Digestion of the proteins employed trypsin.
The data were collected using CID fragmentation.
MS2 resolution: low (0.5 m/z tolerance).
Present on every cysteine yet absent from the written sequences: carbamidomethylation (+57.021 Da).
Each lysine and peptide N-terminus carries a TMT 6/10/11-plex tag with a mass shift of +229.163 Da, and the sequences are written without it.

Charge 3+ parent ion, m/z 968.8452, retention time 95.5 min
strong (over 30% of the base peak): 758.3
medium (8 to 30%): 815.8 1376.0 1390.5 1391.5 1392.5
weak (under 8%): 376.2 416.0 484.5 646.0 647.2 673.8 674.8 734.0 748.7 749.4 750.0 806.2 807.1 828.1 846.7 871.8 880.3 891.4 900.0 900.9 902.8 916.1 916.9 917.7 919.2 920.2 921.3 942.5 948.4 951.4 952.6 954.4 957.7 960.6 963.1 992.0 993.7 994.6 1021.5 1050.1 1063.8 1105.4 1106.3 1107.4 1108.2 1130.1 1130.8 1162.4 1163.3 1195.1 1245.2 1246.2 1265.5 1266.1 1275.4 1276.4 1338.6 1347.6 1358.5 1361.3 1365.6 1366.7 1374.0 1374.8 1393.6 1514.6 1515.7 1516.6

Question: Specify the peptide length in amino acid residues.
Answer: 18 residues.

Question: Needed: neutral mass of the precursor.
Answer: Evaluating 3 × (m/z − 1.00728) gives 2903.514 Da.

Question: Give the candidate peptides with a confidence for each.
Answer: WTECLWGIDPASYESFKK
P(correct): 99%

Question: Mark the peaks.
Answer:
376.2 → y1
484.5 → y4 2+
673.8 → y7 2+
758.3 → y9 2+
815.8 → y10 2+
993.7 → y13 2+
806.2 → b4
919.2 → b5
1105.4 → b6
1162.4 → b7
1390.5 → b9
1163.3 → b7 M+1

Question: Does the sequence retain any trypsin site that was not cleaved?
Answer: 1, namely after K17.

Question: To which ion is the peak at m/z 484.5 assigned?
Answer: The annotation at m/z 484.5 is y4 2+, which stands for the last 4 residues (SFKK), charge 2+.